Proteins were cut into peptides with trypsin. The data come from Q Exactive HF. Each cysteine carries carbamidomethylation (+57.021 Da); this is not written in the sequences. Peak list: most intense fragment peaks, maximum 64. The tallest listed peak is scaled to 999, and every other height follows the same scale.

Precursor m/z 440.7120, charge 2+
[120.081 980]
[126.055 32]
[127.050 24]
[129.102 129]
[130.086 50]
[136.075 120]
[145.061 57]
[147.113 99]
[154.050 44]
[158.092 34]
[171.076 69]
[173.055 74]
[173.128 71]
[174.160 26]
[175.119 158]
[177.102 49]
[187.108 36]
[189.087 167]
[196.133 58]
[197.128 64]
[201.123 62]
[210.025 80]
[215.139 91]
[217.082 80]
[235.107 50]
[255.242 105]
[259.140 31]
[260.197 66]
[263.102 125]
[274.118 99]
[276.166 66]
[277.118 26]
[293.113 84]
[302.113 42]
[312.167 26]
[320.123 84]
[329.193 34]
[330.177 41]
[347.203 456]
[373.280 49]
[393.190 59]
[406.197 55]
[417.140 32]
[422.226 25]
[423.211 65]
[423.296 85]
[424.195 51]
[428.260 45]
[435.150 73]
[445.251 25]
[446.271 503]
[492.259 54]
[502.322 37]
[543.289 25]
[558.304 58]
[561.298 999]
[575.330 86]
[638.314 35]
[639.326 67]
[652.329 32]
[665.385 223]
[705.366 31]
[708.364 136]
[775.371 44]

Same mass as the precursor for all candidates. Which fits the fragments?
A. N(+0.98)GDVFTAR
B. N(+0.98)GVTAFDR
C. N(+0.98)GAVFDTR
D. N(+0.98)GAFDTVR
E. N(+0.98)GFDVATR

The peptide is N(+0.98)GFDVATR (E). The counts of b and y ions that match are 4 for A, 3 for B, 4 for C, 3 for D and 9 for E.

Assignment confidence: 99%
Identified fragments:
y5 561.298
F immonium 120.081
y4 446.271
y3 347.203
y1 175.119
y6 708.364
internal FD 263.102
b3 320.123
b2 173.055
b4 435.150
y2 276.166
a2 145.061
internal FD-CO 235.107
y4-H2O 428.260
b3-H2O 302.113
y3-NH3 330.177
y3-H2O 329.193
y1-NH3 158.092
b4-H2O 417.140
y2-NH3 259.140
y5-H2O 543.289